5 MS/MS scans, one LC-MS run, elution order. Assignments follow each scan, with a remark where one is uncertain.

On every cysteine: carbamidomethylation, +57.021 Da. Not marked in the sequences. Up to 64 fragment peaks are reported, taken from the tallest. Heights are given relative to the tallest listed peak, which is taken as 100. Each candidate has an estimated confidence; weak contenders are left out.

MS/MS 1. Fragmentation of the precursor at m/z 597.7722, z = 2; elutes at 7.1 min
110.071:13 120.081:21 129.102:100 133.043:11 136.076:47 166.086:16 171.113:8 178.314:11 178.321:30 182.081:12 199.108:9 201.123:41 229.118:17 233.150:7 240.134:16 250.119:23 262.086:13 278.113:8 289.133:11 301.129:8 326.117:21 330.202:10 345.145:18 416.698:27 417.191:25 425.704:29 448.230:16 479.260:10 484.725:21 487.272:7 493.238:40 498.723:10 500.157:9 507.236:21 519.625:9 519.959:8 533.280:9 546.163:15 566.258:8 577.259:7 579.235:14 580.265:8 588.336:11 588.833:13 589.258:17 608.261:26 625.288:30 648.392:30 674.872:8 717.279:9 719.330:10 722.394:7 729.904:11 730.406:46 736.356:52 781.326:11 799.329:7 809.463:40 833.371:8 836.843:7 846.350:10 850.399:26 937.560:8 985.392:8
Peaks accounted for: 133.043 -> C(cam) immonium, 136.076 -> Y immonium, 182.081 -> y1, 345.145 -> y2, 416.698 -> b6-H2O^2+, 417.191 -> b6-NH3^2+, 425.704 -> b6^2+, 448.230 -> b3, 498.723 -> b7-NH3^2+, 507.236 -> b7^2+, 580.265 -> a4, 589.258 -> p-NH3^2+, 608.261 -> b4, 719.330 -> b5-NH3, 736.356 -> b5, 833.371 -> b6-NH3, 850.399 -> b6
Candidate sequences:
#1 RYQCKNYY (0.85)
Matched intensity: 31% | Residues the ladder does not order: R1-Q3

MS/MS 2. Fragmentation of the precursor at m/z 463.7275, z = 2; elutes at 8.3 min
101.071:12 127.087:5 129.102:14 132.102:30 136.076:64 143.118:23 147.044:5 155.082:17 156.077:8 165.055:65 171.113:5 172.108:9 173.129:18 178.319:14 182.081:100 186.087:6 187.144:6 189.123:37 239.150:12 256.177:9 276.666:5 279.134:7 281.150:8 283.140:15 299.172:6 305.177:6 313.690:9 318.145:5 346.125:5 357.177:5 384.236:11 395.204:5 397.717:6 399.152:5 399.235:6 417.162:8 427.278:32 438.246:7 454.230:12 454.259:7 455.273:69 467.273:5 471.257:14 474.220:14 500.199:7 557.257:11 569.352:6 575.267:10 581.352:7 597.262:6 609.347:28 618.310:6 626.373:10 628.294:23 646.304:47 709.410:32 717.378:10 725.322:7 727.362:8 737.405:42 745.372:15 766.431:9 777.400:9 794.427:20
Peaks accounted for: 136.076 -> Y immonium, 182.081 -> y1, 279.134 -> b5-H2O^2+, 281.150 -> y2, 346.125 -> internal-TED, 417.162 -> internal-EDTA, 474.220 -> b4, 557.257 -> b5-H2O, 575.267 -> b5, 618.310 -> a6, 628.294 -> b6-H2O, 646.304 -> b6, 717.378 -> a7, 727.362 -> b7-H2O, 745.372 -> b7
Candidate sequences:
#1 KTEDTAVY (0.90)
Matched intensity: 32% | Residues the ladder does not order: K1-D4
Looks chimeric with: VRQAPGQGL, charge 2, m/z 463.26; its peaks: 132.102 -> y1, 189.123 -> y2, 256.177 -> b2, 384.236 -> b3, 455.273 -> b4, 471.257 -> y5, 609.347 -> b6, 737.405 -> b7, 794.427 -> b8

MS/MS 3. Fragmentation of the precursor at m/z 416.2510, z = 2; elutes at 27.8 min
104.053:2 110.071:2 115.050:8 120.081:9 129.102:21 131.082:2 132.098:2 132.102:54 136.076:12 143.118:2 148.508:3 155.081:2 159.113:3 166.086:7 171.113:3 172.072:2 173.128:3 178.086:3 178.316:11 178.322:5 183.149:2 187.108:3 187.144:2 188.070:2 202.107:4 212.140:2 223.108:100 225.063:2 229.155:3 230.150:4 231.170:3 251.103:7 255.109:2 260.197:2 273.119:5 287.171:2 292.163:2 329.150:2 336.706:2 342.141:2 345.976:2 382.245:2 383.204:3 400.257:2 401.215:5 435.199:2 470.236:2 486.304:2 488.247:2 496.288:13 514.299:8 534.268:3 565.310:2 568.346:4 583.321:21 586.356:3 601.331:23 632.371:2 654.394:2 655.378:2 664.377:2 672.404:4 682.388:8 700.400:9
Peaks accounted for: 115.050 -> b2, 132.102 -> y1, 172.072 -> b3, 231.170 -> y2, 255.109 -> b4-H2O, 273.119 -> b4, 287.171 -> internal-GTK, 292.163 -> b7-H2O^2+, 383.204 -> b5-H2O, 401.215 -> b5, 583.321 -> b7-H2O, 601.331 -> b7, 672.404 -> a8, 682.388 -> b8-H2O, 700.400 -> b8
Candidate sequences:
#1 GGGTKVTVL (0.95)
Matched intensity: 35% | Residues the ladder does not order: V6-T7

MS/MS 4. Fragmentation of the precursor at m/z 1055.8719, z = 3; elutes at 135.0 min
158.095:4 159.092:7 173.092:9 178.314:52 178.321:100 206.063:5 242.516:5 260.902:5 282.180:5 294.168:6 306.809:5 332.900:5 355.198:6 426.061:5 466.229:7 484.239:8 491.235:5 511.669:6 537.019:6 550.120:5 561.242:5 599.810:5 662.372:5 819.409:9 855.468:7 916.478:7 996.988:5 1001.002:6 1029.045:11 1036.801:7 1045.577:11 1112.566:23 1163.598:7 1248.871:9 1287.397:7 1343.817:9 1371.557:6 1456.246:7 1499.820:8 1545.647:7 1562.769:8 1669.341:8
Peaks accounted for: none made
Candidate sequences: unassigned

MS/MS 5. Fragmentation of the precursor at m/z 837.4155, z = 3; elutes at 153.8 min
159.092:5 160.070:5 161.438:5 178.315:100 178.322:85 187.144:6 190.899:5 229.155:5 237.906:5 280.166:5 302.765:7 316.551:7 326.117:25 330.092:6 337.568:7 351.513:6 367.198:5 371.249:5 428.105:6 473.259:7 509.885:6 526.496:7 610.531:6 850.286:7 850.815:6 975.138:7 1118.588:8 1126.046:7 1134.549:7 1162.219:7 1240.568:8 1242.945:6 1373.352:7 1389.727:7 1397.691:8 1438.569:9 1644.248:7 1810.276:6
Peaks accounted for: none made
Candidate sequences: no peptide assigned

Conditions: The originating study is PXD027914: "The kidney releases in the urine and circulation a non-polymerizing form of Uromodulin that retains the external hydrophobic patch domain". The sample derives from Homo sapiens. Experimental condition: method: Orbitrap Fusion Lumos, chymotrypsin digest, EThcD. The digesting enzyme was chymotrypsin. The peptide ions were fragmented by HCD.